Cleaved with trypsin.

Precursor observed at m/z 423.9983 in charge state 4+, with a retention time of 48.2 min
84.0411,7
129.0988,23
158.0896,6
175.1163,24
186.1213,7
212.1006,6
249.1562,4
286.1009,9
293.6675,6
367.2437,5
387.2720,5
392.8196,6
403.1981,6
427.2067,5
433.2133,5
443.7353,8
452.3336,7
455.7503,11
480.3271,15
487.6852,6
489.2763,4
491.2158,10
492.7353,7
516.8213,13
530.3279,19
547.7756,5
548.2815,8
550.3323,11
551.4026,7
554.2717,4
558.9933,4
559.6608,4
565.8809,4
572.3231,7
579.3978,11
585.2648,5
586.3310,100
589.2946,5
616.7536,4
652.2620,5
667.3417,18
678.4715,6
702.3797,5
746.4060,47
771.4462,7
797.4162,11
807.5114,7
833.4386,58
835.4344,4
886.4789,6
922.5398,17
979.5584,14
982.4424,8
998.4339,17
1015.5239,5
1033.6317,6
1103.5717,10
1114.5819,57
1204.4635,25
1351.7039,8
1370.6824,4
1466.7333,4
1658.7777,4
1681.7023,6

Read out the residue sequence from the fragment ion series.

The precursor at m/z 423.9983, charge 4+, has a neutral mass of 1691.964 Da.

The y series goes from the C-terminus, and its starting value is water plus a proton (19.018):
y1 175.1163: +156.0985 = R
y ion 489.2763: +314.1600 = possibly K + W (order not shown)
y ion 586.3310: +97.0547 = P
y ion 771.4462: +185.1152 = possibly G + K (order not shown)
y ion 886.4789: +115.0327 = D
y ion 1015.5239: +129.0450 = E
y ion 1114.5819: +99.0580 = V
The last y ion falls 578.39 short of MH+, which corresponds to an unread stretch

With a proton (1.007) as the starting point, the b ladder from the N-terminus reads:
b ion 367.2437: +366.2364 = an unread stretch
b ion 480.3271: +113.0834 = L/I
b ion 579.3978: +99.0707 = V
b ion 678.4715: +99.0737 = V
b ion 807.5114: +129.0399 = E
b ion 922.5398: +115.0284 = D
b ion 979.5584: +57.0186 = G

The complement of y 586.3310 lies 128.09 from b 979.5584: K

The steps fix <366.2364>LVVEDGKP<314.1600>R, where a mass stands for residues that they leave open. I and L are not distinguished.

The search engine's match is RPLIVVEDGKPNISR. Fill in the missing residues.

The gap of 366.2364 is RPL, calculated 366.238.
The gap of 314.1600 is NIS, calculated 314.159.
Peptide mass: 1691.968 Da (calculated).

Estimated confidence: 99%
Interpreted peaks: 175.1163 = y1; 489.2763 = y4; 586.3310 = y5; 293.6675 = y5++; 771.4462 = y7; 886.4789 = y8; 443.7353 = y8++; 1015.5239 = y9; 1114.5819 = y10; 367.2437 = b3; 480.3271 = b4; 579.3978 = b5; 678.4715 = b6; 807.5114 = b7; 922.5398 = b8; 979.5584 = b9; 158.0896 = y1-NH3; 452.3336 = a4; 551.4026 = a5